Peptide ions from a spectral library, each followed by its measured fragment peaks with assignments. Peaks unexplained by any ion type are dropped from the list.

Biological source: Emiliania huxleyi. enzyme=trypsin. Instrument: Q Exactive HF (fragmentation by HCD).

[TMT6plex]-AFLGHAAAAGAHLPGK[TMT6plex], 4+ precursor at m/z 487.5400
110.072 ... 781 "immonium H"
120.081 ... 49 "immonium F"
230.170 ... 999 "tag ion"
265.679 ... 96 "y(3)++"
273.213 ... 42 "a(1)"
301.208 ... 64 "b(1)"
376.276 ... 257 "y(1)"
378.224 ... 305 "b(5)++"
413.742 ... 314 "b(6)++"
433.298 ... 201 "y(2)"
448.277 ... 46 "b(2)"
449.261 ... 304 "b(7)++"
484.780 ... 143 "b(8)++"
520.299 ... 36 "b(9)++"
530.350 ... 240 "y(3)"
548.809 ... 102 "b(10)++"
561.360 ... 39 "b(3)"
618.382 ... 177 "b(4)"
755.439 ... 16 "b(5)"
Assignment confidence: 0.99

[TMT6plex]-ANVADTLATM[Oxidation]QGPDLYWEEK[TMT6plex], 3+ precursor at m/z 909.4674
101.071 ... 52 "immonium Q"
136.076 ... 104 "immonium Y"
155.082 ... 91 "internal GP"
158.093 ... 52 "internal QG-CO"
159.092 ... 206 "immonium W"
173.092 ... 47 "internal AT"
185.092 ... 164 "internal PD-CO"
186.088 ... 79 "internal QG"
187.072 ... 43 "internal AD"
213.087 ... 445 "internal PD"
230.170 ... 999 "tag ion"
231.080 ... 49 "internal TM[Oxidation]-H2O"
249.091 ... 109 "internal TM[Oxidation]"
270.109 ... 283 "internal GPD"
273.213 ... 97 "a(1)"
276.102 ... 167 "internal M[Oxidation]Q"
301.207 ... 196 "b(1)"
326.171 ... 163 "internal PDL"
376.276 ... 841 "y(1)"
377.149 ... 67 "internal TM[Oxidation]Q"
387.256 ... 70 "a(2)"
415.250 ... 381 "b(2)"
486.324 ... 220 "a(3)"
487.308 ... 113 "y(2)-H2O"
505.319 ... 518 "y(2)"
514.319 ... 446 "b(3)"
585.356 ... 312 "b(4)"
616.351 ... 170 "y(3)-H2O"
634.361 ... 432 "y(3)"
700.383 ... 672 "b(5)"
783.420 ... 287 "b(6)-H2O"
801.431 ... 433 "b(6)"
820.441 ... 425 "y(4)"
886.521 ... 56 "a(7)"
896.505 ... 95 "b(7)-H2O"
914.515 ... 256 "b(7)"
983.505 ... 221 "y(5)"
985.553 ... 262 "b(8)"
1068.593 ... 57 "b(9)-H2O"
1086.601 ... 45 "b(9)"
Assignment confidence: 0.98

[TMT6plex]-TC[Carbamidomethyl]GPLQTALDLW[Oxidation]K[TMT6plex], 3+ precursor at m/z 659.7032
101.072 ... 63 "immonium Q"
159.092 ... 154 "immonium W"
230.170 ... 704 "tag ion"
281.165 ... 37 "y(2)-NH3++"
300.155 ... 38 "internal ALD"
331.218 ... 51 "b(1)"
359.249 ... 57 "y(1)-NH3"
376.276 ... 999 "y(1)"
491.249 ... 99 "b(2)"
520.274 ... 19 "a(3)"
548.270 ... 638 "b(3)"
560.339 ... 39 "y(2)-H2O"
561.325 ... 33 "y(2)-NH3"
578.351 ... 339 "y(2)"
645.322 ... 40 "b(4)"
691.433 ... 64 "y(3)"
730.412 ... 108 "a(5)"
758.407 ... 212 "b(5)"
806.460 ... 38 "y(4)"
886.465 ... 52 "b(6)"
Assignment confidence: 0.90

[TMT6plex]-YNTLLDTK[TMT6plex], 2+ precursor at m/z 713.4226
136.076 ... 69 "immonium Y"
230.171 ... 999 "tag ion"
344.213 ... 47 "y(4)-H2O++"
358.265 ... 53 "y(1)-H2O"
365.239 ... 80 "a(1)"
376.276 ... 219 "y(1)"
393.234 ... 107 "b(1)"
459.313 ... 35 "y(2)-H2O"
477.324 ... 352 "y(2)"
479.282 ... 34 "a(2)"
507.277 ... 96 "b(2)"
580.330 ... 59 "a(3)"
590.313 ... 18 "b(3)-H2O"
592.351 ... 50 "y(3)"
608.324 ... 110 "b(3)"
693.413 ... 23 "a(4)"
703.398 ... 14 "b(4)-H2O"
705.435 ... 40 "y(4)"
721.408 ... 58 "b(4)"
818.517 ... 18 "y(5)"
834.492 ... 37 "b(5)"
949.520 ... 122 "b(6)"
1033.606 ... 21 "y(7)"
Assignment confidence: 0.99